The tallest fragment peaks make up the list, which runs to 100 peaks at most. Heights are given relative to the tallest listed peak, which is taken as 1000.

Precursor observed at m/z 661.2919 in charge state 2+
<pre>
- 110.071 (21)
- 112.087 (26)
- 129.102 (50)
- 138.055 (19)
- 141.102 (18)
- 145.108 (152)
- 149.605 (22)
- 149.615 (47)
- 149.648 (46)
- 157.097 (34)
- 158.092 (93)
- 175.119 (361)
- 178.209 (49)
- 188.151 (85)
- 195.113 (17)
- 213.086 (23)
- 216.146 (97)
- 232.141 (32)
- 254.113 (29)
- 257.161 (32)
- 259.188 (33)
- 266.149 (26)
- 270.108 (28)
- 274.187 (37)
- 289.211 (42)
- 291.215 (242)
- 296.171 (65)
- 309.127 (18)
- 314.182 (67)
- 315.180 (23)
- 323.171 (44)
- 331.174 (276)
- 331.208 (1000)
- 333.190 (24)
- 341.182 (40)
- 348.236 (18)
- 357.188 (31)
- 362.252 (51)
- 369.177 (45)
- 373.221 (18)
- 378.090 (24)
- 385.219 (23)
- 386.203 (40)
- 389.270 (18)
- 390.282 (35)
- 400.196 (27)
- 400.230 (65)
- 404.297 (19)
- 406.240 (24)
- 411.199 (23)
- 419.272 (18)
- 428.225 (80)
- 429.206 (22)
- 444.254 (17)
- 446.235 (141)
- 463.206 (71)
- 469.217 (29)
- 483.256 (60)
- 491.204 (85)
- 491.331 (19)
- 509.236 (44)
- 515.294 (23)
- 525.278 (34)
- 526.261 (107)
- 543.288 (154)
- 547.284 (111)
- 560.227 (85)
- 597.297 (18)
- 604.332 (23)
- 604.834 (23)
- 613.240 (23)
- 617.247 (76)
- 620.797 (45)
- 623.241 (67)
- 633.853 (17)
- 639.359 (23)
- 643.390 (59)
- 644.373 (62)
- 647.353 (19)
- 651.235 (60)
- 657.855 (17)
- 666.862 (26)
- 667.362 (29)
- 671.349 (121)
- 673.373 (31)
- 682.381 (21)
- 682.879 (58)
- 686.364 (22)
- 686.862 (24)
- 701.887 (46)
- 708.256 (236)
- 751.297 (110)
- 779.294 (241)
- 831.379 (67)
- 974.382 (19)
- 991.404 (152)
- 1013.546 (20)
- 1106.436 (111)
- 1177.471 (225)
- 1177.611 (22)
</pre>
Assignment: [+144.1021]-ADC[+57.0215]C[+57.0215]GAPN[+0.9840]GVR
Assignment confidence: 0.99
Other candidates: none
Theoretical neutral mass: 1320.5673 Da | Mass error: +1.5 ppm | Intensity explained: 62% | Protein: Sphingosine-1-phosphate phosphatase 1 (Sgpp1, Q9JI99) | Position in protein: 69-79 | Precursor neutral mass: 1320.569 Da
Peak assignments: 175.119 = y1+; 274.187 = y2+; 331.208 = y3+; 446.235 = y4+; 543.288 = y5+; 671.349 = y7+; 831.379 = y8+; 991.404 = y9+; 1106.436 = y10+; 216.146 = b1+; 331.174 = b2+; 491.204 = b3+; 651.235 = b4+; 708.256 = b5+; 779.294 = b6+; 158.092 = y1-NH3+; 257.161 = y2-NH3+; 314.182 = y3-NH3+; 428.225 = y4-H2O+; 429.206 = y4-NH3+; 526.261 = y5-NH3+; 597.297 = y6-NH3+; 974.382 = y9-NH3+; 188.151 = a1+; 463.206 = a3+; 623.241 = a4+; 751.297 = a6+; 129.102 = int. GV-CO; 157.097 = int. GV; 213.086 = int. PN[+0.9840]; 270.108 = int. PN[+0.9840]G; 369.177 = int. PN[+0.9840]GV; 378.090 = int. C[+57.0215]C[+57.0215]G; 112.087 = imm R-NH3; 145.108 = tag ion

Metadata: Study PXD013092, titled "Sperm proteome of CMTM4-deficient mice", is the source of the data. Sample organism: Mus musculus. enzyme=trypsin. The mass spectrometer was Q Exactive.